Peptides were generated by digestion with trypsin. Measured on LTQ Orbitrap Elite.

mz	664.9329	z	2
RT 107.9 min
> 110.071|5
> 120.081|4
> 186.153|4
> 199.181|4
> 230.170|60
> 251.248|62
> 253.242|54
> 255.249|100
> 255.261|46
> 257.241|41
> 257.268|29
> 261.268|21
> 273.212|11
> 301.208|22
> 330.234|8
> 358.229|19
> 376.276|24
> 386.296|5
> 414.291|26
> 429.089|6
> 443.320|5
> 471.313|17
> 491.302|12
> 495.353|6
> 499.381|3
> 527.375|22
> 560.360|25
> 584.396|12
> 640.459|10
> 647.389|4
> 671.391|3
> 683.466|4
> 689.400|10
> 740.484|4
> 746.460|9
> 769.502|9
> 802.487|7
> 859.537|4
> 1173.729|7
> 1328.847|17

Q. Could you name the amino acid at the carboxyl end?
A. Lysine, written K.

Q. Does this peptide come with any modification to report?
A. Yes. To be listed: a TMT 6/10/11-plex tag on the N-terminus and a TMT 6/10/11-plex tag on K8.

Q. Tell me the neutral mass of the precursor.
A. Applying (m/z − 1.00728) × 2 yields 1327.851 Da.

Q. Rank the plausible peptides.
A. (+229.16)-ALIIEPSK(+229.16) (prob. 99%)

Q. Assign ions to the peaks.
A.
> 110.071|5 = ?
> 120.081|4 = ?
> 186.153|4 = ?
> 199.181|4 = ?
> 230.170|60 = intact tag
> 251.248|62 = ?
> 253.242|54 = ?
> 255.249|100 = ?
> 255.261|46 = ?
> 257.241|41 = ?
> 257.268|29 = ?
> 261.268|21 = ?
> 273.212|11 = a1
> 301.208|22 = b1
> 330.234|8 = ?
> 358.229|19 = ?
> 376.276|24 = y1
> 386.296|5 = a2
> 414.291|26 = b2
> 429.089|6 = ?
> 443.320|5 = ?
> 471.313|17 = ?
> 491.302|12 = ?
> 495.353|6 = ?
> 499.381|3 = a3
> 527.375|22 = b3
> 560.360|25 = y3
> 584.396|12 = ?
> 640.459|10 = b4
> 647.389|4 = ?
> 671.391|3 = y4-H2O
> 683.466|4 = ?
> 689.400|10 = y4
> 740.484|4 = ?
> 746.460|9 = ?
> 769.502|9 = b5
> 802.487|7 = y5
> 859.537|4 = ?
> 1173.729|7 = ?
> 1328.847|17 = precursor

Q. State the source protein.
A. ATP-dependent RNA helicase (A0A3Q2EGR0), residues 283 to 290 (shared; other genes: 2).

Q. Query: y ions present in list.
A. y1, y3, y4 and y5.

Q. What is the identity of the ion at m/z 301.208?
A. The m/z 301.208 peak is b1, meaning the first residue (A), charge 1+.

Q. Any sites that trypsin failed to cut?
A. The peptide contains none.